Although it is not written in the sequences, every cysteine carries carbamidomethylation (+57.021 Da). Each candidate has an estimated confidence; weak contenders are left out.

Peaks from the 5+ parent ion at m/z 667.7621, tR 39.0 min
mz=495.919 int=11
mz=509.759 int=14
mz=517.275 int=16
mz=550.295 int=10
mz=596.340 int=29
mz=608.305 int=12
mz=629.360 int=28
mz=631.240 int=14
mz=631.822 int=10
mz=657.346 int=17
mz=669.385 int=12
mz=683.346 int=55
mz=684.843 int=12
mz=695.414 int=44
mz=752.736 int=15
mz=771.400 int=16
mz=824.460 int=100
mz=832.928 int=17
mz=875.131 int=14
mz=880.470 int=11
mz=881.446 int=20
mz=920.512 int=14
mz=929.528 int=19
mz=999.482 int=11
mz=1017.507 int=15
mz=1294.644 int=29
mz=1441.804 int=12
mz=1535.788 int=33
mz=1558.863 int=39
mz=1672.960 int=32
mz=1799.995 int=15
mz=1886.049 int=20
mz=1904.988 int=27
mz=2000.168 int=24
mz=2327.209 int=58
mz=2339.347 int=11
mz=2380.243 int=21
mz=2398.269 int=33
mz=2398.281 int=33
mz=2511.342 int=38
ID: KPLQEVEIAAITHGALQGLAYLHSHTMIHR (fairly confident)
Formula: C149H240N44O41S
Error: -0.8 ppm
Intensity explained: 64%
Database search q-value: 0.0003
Protein's organism: Mus musculus
Neutral mass: 3333.774 Da
Order not shown by the fragments: K1-E5, I11-H13, G14-A15, L16-Q17, G18-L19, Y21-L22, S24-H25, T26-R30
Peak labels: 657.346 = y5, 881.446 = y7, 509.759 = y8(2+), 1294.644 = y10, 683.346 = y11(2+), 1535.788 = y13, 1904.988 = y17, 752.736 = y20(3+), 2327.209 = y21, 2398.269 = y22, 2511.342 = y23, 596.340 = b5, 695.414 = b6, 824.460 = b7, 1558.863 = b15, 1799.995 = b17, 880.470 = y15-NH3(2+), 2380.243 = y22-H2O, 920.512 = b8-NH3

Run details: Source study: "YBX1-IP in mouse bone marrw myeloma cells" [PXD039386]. Source species: Mus musculus. Sample details: material: bone marrow myeloma cells; treatment: immunoprecipitation with anti-YBX1 antibody; extract: YBX1 immunoprecipitate, in-gel trypsin digest. Protease used: trypsin. The peptide ions were fragmented by CID; the mass spectrometer was Q Exactive HF.